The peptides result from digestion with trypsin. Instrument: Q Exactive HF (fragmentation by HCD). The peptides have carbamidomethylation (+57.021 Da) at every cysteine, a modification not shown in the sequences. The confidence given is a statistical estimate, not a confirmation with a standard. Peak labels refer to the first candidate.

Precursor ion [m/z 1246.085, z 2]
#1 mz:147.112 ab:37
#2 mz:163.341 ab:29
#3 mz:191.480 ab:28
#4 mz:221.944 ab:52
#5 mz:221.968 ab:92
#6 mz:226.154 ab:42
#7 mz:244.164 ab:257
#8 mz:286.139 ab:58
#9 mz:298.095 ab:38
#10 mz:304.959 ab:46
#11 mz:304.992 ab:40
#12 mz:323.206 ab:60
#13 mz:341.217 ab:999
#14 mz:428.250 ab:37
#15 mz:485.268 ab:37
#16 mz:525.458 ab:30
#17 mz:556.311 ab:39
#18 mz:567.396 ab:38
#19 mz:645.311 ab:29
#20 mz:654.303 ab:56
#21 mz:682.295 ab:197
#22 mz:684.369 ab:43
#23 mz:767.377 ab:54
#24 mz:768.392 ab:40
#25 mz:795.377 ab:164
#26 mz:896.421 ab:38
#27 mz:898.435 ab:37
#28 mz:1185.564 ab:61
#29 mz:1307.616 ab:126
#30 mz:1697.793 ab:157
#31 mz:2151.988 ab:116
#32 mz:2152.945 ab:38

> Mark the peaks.
147.112 -> y1 | 244.164 -> y2 | 341.217 -> y3 | 428.250 -> y4 | 485.268 -> y5 | 556.311 -> y6 | 684.369 -> y8 | 1307.616 -> y13 | 286.139 -> b3 | 682.295 -> b6 | 795.377 -> b7 | 896.421 -> b8 | 226.154 -> y2-H2O | 323.206 -> y3-H2O | 645.311 -> y13-H2O²⁺ | 654.303 -> a6 | 298.095 -> internal CH

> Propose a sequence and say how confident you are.
VGEVCHITCKPEYAYGAAGSPPK (secure, 99%)

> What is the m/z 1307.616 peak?
mz=1307.616; ion=y13; description=the last 13 residues (PEYAYGAAGSPPK), charge 1+

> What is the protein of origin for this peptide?
Peptidyl-prolyl cis-trans isomerase FKBP4 (Fkbp4, P30416), residues 99 to 121.

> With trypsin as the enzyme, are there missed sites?
Count: 0.

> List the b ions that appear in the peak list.
b3, b6, b7 and b8.